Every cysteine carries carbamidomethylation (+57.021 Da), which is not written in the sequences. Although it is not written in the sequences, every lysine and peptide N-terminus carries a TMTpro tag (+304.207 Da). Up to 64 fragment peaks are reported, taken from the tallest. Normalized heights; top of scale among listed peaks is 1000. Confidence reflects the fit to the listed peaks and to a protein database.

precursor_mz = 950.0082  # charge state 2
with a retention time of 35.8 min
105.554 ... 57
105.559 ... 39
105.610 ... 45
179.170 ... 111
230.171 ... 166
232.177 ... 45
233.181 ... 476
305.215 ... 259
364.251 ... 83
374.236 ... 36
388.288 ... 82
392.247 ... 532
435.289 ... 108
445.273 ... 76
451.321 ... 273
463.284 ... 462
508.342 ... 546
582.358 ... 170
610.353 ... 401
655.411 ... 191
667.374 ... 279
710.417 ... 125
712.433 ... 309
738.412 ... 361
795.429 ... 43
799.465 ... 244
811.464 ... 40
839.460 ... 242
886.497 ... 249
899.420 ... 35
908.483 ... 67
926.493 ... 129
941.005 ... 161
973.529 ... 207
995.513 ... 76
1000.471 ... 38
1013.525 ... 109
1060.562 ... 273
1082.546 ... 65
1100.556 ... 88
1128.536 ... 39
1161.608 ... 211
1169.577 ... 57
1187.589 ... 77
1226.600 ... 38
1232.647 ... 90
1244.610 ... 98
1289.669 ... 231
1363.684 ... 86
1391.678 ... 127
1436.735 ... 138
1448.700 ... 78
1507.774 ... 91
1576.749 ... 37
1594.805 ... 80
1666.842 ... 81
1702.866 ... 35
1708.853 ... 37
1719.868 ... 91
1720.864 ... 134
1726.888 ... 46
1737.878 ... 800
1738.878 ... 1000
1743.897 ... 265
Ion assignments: 451.321 y1, 508.342 y2, 655.411 y3, 712.433 y4, 799.465 y5, 886.497 y6, 973.529 y7, 1060.562 y8, 1161.608 y9, 1232.647 y10, 1289.669 y11, 1436.735 y12, 1507.774 y13, 392.247 b1, 463.284 b2, 610.353 b3, 667.374 b4, 738.412 b5, 839.460 b6, 926.493 b7, 1013.525 b8, 1100.556 b9, 1187.589 b10, 1244.610 b11, 1391.678 b12, 1448.700 b13, 445.273 b2-H2O, 908.483 b7-H2O, 995.513 b8-H2O, 1082.546 b9-H2O, 1169.577 b10-H2O, 1226.600 b11-H2O, 364.251 a1, 435.289 a2, 582.358 a3, 710.417 a5, 811.464 a6, 1363.684 a12, 941.005 parent-H2O 2+, 305.215 intact tag
Likeliest peptide: SAFGATSSSSGFGK
Match confidence: 0.99
Elemental formula: C71[13C]14H133N17[15N]4O27
Calculated mass: 1898.0031 Da
Mass error: -0.7 ppm
Share of listed intensity explained: 66%
Cleavages seen: 13 of 13
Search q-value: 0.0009
Neutral mass: 1898.002 Da
Specificity: one end was not made by the enzyme
Order taken from the database: none

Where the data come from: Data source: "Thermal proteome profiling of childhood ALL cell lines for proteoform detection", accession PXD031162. Sample: Homo sapiens. Thermal proteome profiling of 20 childhood B cell precursor acute lymphoblastic leukemia cell lines was used to detect functional proteoform groups from peptide melting curves and to link proteoform thermal stability to drug sensitivity. Each TMTpro 16-plex set combines eight heating temperatures (41–63 °C) of two cell lines and was deeply fractionated by HiRIEF before LC-MS/MS. The sample: material: cells; health: childhood B cell precursor acute lymphoblastic leukemia; extract: soluble protein after heat treatment; fraction: 57. Protein cleavage by trypsin. Tandem mass spectra were obtained on Q Exactive HF by means of HCD fragmentation.